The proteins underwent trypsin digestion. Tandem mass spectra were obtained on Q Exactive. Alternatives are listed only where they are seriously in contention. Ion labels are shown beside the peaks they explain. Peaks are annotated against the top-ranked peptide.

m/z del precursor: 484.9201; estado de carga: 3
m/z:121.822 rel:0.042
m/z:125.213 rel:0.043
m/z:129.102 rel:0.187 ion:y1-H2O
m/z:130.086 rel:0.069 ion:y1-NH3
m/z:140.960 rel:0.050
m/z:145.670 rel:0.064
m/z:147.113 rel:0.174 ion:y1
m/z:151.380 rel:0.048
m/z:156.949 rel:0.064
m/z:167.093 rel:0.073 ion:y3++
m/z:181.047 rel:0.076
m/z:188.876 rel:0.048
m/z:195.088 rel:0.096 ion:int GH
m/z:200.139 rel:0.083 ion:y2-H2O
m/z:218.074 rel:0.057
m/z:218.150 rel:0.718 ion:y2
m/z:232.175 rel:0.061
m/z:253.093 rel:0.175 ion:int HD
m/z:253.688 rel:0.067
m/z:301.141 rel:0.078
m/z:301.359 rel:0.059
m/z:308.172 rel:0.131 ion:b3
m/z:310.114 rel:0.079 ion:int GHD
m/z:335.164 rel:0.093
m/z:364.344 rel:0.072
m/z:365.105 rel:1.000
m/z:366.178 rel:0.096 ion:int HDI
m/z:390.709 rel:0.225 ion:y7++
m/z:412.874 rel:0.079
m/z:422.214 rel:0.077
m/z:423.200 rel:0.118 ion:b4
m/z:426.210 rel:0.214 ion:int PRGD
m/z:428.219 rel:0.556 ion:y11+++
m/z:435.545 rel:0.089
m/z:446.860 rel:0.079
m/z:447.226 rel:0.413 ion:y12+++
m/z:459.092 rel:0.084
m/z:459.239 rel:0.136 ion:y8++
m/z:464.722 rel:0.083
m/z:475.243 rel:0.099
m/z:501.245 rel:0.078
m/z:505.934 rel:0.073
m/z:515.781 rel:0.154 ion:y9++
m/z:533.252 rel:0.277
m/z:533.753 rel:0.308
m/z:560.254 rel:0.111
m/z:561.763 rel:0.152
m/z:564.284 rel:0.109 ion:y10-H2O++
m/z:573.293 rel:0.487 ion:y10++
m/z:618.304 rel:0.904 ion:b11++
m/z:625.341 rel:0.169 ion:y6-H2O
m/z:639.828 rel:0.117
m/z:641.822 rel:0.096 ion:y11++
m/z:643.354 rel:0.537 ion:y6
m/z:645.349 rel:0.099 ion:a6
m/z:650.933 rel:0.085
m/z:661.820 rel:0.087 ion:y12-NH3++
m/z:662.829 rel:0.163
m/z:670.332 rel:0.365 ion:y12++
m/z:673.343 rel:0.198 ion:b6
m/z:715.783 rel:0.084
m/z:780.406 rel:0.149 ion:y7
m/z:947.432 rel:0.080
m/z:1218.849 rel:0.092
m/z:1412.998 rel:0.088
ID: LGHDIHHPRGDAK
Est. probability: 99%
Modifications: none
Precursor mass error: +0.2 ppm
Matched intensity: 62%
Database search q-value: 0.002
Measured neutral mass: 1451.738 Da
Order not shown by the fragments: P8-G10